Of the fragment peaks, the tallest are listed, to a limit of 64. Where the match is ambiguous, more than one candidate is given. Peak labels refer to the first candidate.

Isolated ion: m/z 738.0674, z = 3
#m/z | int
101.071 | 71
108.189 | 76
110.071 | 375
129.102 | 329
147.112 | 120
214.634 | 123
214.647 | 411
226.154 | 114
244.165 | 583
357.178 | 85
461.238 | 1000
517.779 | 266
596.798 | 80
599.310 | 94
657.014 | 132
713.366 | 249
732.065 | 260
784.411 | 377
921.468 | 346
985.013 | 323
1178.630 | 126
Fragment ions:
m/z 147.112: y1+
m/z 244.165: y2+
m/z 1178.630: y10+
m/z 784.411: b7+
m/z 921.468: b8+
m/z 461.238: b8++
m/z 517.779: b9++
m/z 599.310: b10++
m/z 713.366: b12++
m/z 985.013: b17++
m/z 129.102: y1-H2O+
m/z 226.154: y2-H2O+
m/z 732.065: prec-H2O+++
m/z 101.071: Q immonium
m/z 110.071: H immonium
Sequence: RTGQPMIHIYLDKETGKPK, fairly confident
PTMs: none | Mass error: -1.4 ppm | Matched intensity: 84% | Backbone bonds with an ion: 7 of 18 | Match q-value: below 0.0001 | Measured neutral mass: 2211.180 Da

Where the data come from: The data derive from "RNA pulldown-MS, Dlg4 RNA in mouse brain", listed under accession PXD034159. The sample originates from Mus musculus. Experimental condition: material: brain lysate; extract: RNA pulldown eluate (biotin elution). Proteins were cut into peptides with trypsin. The instrument in this experiment was Q Exactive HF.